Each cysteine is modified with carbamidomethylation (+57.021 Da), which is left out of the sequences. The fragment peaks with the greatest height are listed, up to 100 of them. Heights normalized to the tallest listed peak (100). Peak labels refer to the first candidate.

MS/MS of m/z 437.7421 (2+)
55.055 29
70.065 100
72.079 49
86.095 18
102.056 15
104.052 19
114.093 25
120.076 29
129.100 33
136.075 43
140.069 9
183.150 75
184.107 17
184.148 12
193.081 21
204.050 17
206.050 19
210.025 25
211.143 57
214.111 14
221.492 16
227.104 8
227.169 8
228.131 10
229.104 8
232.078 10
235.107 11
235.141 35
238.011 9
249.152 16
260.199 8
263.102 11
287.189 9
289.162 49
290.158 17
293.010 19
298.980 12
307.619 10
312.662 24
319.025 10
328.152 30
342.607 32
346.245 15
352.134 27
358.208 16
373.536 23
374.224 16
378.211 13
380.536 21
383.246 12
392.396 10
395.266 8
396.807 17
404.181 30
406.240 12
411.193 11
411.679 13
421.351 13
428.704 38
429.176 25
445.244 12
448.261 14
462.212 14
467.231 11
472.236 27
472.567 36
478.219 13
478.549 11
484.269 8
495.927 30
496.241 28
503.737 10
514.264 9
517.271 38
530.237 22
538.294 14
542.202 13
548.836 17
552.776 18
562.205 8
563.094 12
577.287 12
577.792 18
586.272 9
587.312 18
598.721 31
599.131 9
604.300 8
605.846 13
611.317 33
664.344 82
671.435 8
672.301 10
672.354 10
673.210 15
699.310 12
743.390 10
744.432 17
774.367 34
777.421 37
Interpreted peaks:
  70.065 P immonium
  664.344 y5
  183.150 a2
  211.143 b2
  289.162 y2
  517.271 y4
  777.421 y6
  404.181 y3
  86.095 L/I immonium
  358.208 b3
Sequence: PIFLDNR
Est. probability: 95%
Theoretical neutral mass: 873.4709 Da
Mass error: -1.4 ppm
Intensity explained: 24%
Cleavages seen: 5 of 6
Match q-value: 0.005
Order not shown by the fragments: N6-R7

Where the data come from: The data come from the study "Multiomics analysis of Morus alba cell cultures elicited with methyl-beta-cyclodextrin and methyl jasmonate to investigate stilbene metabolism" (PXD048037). Source species: Morus alba. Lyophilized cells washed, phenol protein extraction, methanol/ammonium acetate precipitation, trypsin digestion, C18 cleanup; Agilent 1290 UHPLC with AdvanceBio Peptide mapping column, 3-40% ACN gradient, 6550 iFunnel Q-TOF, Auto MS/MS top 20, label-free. Sample conditions: material: suspension culture cells; extract: total protein, phenol extraction, tryptic digest. The peptides result from digestion with trypsin. Mass spectrometer 6550 iFunnel Q-TOF LC/MS, fragmentation CID.